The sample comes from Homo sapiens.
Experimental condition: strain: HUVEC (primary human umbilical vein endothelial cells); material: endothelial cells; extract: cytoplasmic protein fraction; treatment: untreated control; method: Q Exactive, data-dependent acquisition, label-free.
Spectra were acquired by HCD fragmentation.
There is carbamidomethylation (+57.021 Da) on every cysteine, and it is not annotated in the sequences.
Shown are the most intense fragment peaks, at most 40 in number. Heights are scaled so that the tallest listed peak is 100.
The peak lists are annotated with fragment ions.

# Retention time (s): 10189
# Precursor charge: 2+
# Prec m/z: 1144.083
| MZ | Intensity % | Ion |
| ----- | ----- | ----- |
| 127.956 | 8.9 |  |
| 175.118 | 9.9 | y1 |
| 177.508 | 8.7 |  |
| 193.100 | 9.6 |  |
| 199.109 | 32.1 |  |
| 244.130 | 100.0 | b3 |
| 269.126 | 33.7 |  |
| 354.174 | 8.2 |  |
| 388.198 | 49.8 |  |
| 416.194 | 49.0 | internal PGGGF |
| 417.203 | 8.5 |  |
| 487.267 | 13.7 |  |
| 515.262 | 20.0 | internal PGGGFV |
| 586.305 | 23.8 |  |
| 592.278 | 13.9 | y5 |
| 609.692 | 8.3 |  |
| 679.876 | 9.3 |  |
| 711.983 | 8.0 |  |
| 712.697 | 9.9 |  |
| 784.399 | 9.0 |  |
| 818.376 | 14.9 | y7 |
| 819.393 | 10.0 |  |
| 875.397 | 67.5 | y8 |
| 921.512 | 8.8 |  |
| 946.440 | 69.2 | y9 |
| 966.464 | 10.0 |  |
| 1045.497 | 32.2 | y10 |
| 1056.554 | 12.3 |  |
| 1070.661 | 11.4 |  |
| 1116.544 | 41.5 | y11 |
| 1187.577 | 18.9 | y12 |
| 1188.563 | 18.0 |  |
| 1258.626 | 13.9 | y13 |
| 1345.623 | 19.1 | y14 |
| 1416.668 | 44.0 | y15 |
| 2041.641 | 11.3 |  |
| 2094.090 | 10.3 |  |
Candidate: SGVLPGGGFVASAAAVAGPEMQTGR
Conf.: 90%
Competing matches: none found
Theoretical neutral mass: 2286.1427 Da | Intensity explained: 61% | Cleavages seen: 12 of 24 | Protein: EGF-containing fibulin-like extracellular matrix protein 1 (EFEMP1, Q12805) | Residues: 110-134 | Measured neutral mass: 2286.151 Da